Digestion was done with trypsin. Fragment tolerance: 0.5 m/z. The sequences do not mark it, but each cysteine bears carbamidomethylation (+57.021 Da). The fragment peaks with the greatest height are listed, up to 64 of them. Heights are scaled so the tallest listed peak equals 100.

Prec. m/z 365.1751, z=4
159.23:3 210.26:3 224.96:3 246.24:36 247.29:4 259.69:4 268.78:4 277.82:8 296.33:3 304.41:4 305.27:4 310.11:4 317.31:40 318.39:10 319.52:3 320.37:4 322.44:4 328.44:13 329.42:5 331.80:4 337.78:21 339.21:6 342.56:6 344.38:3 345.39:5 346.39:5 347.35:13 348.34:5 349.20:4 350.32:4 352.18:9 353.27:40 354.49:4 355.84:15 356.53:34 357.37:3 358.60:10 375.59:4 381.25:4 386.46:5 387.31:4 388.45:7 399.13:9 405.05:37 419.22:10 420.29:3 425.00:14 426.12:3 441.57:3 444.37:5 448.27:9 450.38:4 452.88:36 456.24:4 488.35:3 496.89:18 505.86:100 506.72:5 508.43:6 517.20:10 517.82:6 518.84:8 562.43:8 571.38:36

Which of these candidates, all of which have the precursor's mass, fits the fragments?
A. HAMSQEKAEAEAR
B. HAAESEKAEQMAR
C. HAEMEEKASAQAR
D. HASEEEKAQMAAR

Chosen: D (HASEEEKAQMAAR). Per candidate, the matched b and y ions number 9 for A, 6 for B, 3 for C and 19 for D.

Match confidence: 99%
Labelled peaks: 246.24 = y2 | 317.31 = y3 | 337.78 = b9+++ | 405.05 = b11+++ | 448.27 = y4 | 452.88 = y8++ | 496.89 = b9-H2O++ | 505.86 = b9++ | 517.20 = y9++ | 571.38 = b10++